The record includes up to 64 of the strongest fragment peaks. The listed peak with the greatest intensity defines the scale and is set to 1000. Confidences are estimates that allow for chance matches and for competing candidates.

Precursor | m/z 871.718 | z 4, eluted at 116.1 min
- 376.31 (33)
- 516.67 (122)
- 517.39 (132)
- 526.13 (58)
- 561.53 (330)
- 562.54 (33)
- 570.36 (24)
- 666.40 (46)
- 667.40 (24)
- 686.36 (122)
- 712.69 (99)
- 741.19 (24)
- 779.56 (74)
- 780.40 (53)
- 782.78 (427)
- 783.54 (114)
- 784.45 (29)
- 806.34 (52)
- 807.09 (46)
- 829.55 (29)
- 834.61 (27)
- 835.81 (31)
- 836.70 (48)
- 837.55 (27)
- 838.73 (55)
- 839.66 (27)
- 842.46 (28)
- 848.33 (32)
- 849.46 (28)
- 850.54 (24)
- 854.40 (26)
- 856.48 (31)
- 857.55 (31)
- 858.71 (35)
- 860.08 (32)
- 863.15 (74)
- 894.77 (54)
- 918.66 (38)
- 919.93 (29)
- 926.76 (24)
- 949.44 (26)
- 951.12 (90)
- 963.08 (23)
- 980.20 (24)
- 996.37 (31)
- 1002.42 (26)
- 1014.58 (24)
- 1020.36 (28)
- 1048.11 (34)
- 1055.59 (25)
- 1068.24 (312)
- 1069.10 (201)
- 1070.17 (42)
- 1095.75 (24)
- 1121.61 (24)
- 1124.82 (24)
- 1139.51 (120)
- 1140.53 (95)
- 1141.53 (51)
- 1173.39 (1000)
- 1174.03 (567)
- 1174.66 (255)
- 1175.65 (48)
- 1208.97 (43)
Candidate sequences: {"(+229.16)-SYWLSTTAPLPM(+15.99)MPVAEEEIK(+229.16)PYISR": 0.50, "(+229.16)-SYWLSTTAPLPMM(+15.99)PVAEEEIK(+229.16)PYISR": 0.40}
Same sequence; the site is what is uncertain.
Interpreted peaks (first sequence): 666.40: b(3), 667.40: b(3) isotope, 712.69: y(16)+++, 782.78: y(18)+++ or y(11)++, 949.44: b(6)-H2O, 1068.24: y(16)++, 1139.51: b(8), 1140.53: b(8) isotope, 1173.39: y(18)++

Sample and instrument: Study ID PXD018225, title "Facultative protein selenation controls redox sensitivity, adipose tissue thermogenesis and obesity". Organism of origin: Mus musculus. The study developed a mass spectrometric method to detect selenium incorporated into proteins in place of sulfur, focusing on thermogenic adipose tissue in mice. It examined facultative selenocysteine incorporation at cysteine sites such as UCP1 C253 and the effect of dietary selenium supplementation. Proteolysis was carried out with trypsin. The peptide ions were fragmented by CID; the mass spectrometer was LTQ Orbitrap Velos. Low-resolution MS/MS; allow 0.5 m/z on fragment masses.